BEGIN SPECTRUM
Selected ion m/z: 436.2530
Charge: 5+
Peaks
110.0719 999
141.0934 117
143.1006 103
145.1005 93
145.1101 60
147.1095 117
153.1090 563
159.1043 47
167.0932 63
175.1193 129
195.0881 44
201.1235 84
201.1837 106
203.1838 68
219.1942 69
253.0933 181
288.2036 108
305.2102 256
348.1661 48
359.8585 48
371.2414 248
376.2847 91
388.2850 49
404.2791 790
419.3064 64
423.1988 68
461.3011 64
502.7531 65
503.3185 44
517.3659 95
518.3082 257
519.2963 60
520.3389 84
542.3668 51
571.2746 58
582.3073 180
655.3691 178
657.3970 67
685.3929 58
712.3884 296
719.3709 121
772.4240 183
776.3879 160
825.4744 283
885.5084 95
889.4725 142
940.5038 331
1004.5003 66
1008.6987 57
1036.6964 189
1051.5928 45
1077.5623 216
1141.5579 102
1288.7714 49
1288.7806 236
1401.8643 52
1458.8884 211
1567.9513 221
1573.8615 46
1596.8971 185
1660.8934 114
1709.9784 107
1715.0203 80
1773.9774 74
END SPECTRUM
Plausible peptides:
#1 [iTRAQ8plex]-VISK[iTRAQ8plex]HDLGHFM[Oxidation]LR	0.99
Modified residues: an iTRAQ 8-plex tag on the N-terminus, an iTRAQ 8-plex tag on K4 and oxidation on M11
Molecular formula: C84[13C]14H161N27[15N]2O24S
Calculated mass: 2176.2400 Da
Error: -5.2 ppm
Intensity explained: 76%
Backbone bonds with an ion: 11 of 12
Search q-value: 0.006
Source protein: Flavin reductase (NADPH) (BLVRB, P30043)
Observed mass: 2176.229 Da
Peak assignments: 175.1193 (y1) | 288.2036 (y2) | 582.3073 (y4) | 719.3709 (y5) | 776.3879 (y6) | 889.4725 (y7) | 1004.5003 (y8) | 502.7531 (y8++) | 1141.5579 (y9) | 1573.8615 (y10) | 1660.8934 (y11) | 1773.9774 (y12) | 404.2791 (b1) | 517.3659 (b2) | 1036.6964 (b4) | 1288.7806 (b6) | 1401.8643 (b7) | 1458.8884 (b8) | 371.2414 (y3-CH4SO) | 518.3082 (y4-CH4SO) | 655.3691 (y5-CH4SO) | 712.3884 (y6-CH4SO) | 825.4744 (y7-CH4SO) | 940.5038 (y8-CH4SO) | 1077.5623 (y9-CH4SO) | 1596.8971 (y11-CH4SO) | 1709.9784 (y12-CH4SO) | 376.2847 (a1) | 1008.6987 (a4) | 167.0932 (int. GH-CO) | 195.0881 (int. GH) | 201.1235 (int. IS) | 253.0933 (int. HD) | 423.1988 (int. HDLG) | 520.3389 (int. SK[iTRAQ8plex]) | 657.3970 (int. SK[iTRAQ8plex]H) | 685.3929 (int. K[iTRAQ8plex]HD) | 772.4240 (int. SK[iTRAQ8plex]HD) | 110.0719 (imm(H)) | 305.2102 (intact tag)

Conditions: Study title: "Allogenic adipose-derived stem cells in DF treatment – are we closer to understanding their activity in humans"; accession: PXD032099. organism=Homo sapiens. The sample: material: wound scraping; clinical group: neuropathic diabetic foot ulcer. Protease used: trypsin. Acquired on Q Exactive. Multiply charged fragments may be listed at their singly charged m/z, since the data were charge-deconvoluted.